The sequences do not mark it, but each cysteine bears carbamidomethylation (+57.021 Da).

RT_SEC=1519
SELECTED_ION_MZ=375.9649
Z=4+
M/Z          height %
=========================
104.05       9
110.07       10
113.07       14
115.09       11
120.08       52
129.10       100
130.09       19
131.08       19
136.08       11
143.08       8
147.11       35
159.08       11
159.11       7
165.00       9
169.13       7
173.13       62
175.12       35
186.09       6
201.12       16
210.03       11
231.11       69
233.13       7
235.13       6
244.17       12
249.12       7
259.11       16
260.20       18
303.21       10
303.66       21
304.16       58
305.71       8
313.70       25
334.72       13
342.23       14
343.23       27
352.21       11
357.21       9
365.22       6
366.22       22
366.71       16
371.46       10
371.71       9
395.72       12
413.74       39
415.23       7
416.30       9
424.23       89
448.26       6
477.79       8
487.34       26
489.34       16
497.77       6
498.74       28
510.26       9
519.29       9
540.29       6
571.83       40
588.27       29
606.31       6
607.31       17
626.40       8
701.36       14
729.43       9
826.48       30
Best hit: GTSISTKPPLTKDR
Conf.: 99%
Elemental formula: C64H113N19O22
Precursor mass error: -0.2 ppm
Cleavages seen: 7 of 13
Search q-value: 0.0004
Protein's organism: Homo sapiens
Peak assignments: 131.08 -> a2; 159.08 -> b2; 175.12 -> y1; 365.22 -> y6(2+); 371.46 -> p-18(4+); 371.71 -> p-17(4+); 413.74 -> y7(2+); 448.26 -> y12(3+); 477.79 -> y8(2+); 519.29 -> y4; 571.83 -> y10(2+); 729.43 -> y6; 826.48 -> y7

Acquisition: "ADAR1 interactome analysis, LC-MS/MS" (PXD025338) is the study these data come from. This sample is of Homo sapiens origin. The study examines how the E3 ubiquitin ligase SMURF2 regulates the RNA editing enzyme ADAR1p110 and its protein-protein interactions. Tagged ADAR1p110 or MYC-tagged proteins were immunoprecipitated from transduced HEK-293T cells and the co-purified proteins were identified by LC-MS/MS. Experimental condition: strain: HEK-293T; material: cells. Proteolysis was carried out with trypsin. Precursors were fragmented using HCD; instrument: Q Exactive.